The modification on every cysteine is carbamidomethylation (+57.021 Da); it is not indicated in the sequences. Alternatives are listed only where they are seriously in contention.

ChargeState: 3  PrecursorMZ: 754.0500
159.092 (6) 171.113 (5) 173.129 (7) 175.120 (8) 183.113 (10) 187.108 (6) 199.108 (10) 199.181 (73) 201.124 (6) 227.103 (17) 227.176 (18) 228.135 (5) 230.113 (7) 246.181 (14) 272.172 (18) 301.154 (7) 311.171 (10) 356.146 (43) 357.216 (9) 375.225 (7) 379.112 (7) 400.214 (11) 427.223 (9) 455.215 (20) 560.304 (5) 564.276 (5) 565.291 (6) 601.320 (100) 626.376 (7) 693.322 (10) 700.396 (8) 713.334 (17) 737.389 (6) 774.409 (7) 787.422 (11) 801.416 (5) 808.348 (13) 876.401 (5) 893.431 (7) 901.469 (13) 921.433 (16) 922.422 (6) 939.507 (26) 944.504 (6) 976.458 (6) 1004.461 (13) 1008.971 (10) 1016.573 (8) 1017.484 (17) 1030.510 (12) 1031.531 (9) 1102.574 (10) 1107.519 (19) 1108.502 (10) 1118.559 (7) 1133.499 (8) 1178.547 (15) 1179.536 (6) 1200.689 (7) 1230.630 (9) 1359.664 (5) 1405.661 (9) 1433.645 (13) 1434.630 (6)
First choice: LIGWRPTDYQENSVPEEVK (confidence 0.99)
Mods: none
Molecular formula: C101H154N26O33
Precursor mass error: +4.9 ppm
Bond coverage: 11 of 18
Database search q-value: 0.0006
Neutral mass: 2259.128 Da
Residues whose order the peaks leave open: G3-R5, P6-D8, P15-E16, V18-K19
Fragment matches: 601.320 -> y5, 199.181 -> a2, 356.146 -> internal PEE, 939.507 -> b8, 455.215 -> internal VPEE, 227.176 -> b2, 227.103 -> internal PE, 1017.484 -> y17(2+), 246.181 -> y2, 901.469 -> y8, 1030.510 -> y9, 787.422 -> y7, 1102.574 -> b9, 1008.971 -> y17-NH3(2+), 199.108 -> internal PT, 357.216 -> y3-H2O, 1230.630 -> b10, 700.396 -> y6, 375.225 -> y3, 301.154 -> internal NSV, 626.376 -> b5, 187.108 -> internal SV, 159.092 -> imm W, 1359.664 -> b11, 171.113 -> internal IG

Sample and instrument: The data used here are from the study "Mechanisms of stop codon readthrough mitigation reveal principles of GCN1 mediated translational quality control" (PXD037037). Species listed for the study: Caenorhabditis elegans and Homo sapiens. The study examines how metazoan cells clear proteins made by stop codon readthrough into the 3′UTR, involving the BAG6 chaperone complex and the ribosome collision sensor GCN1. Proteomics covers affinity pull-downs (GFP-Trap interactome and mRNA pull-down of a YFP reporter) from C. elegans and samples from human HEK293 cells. Proteins were cut into peptides with trypsin. The instrument was Q Exactive HF, and the fragmentation method was HCD.